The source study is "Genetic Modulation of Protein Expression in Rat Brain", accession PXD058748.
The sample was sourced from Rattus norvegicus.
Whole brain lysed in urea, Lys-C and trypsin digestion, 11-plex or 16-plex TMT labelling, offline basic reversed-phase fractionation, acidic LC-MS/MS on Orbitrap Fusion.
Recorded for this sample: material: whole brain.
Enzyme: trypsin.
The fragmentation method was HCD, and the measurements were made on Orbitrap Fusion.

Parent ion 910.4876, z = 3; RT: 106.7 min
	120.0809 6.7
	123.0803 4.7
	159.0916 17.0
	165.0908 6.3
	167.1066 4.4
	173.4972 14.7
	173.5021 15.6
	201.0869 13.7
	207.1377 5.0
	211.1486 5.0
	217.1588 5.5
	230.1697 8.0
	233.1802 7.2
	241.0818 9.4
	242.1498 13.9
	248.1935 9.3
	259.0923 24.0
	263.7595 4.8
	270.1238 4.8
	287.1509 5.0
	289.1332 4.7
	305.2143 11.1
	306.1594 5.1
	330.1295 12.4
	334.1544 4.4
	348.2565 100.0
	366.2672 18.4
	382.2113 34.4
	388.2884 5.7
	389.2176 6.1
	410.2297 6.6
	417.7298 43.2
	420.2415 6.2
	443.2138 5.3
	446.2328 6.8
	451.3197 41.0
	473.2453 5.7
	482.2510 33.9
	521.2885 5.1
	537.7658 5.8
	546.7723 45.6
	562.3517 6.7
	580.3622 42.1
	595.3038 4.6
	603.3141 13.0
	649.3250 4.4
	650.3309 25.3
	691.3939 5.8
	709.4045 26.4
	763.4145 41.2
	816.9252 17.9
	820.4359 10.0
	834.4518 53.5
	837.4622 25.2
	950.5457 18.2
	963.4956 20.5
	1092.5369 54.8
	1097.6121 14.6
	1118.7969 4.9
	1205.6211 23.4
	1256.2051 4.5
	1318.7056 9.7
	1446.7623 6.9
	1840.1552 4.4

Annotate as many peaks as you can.
451.32	y1
580.36	y2
709.40	y3
837.46	y4
950.55	y5
1097.61	y6
420.24	b1
521.29	b2
650.33	b3
763.41	b4
834.45	b5
963.50	b6
1092.54	b7
1205.62	b8
1318.71	b9
1446.76	b10
562.35	y2-H2O
691.39	y3-H2O
820.44	y4-NH3
410.23	y4-H2O++
201.09	internal-AE
241.08	internal-EE-H2O
242.15	internal-LQ
259.09	internal-EE
306.16	internal-WF-CO
330.13	internal-AEE
334.15	internal-WF
389.22	internal-FLQ
443.21	internal-ELAE
120.08	immonium F
159.09	immonium W
305.21	tag ion

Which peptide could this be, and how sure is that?
(tmtpro)-DTELAEELLQWFLQEEK(tmtpro), 99%

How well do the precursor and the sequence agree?
Calculated m/z 910.4892 implies an error of -1.7 ppm.

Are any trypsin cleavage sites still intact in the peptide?
There are none.

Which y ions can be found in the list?
y1, y2, y3, y4, y5 and y6.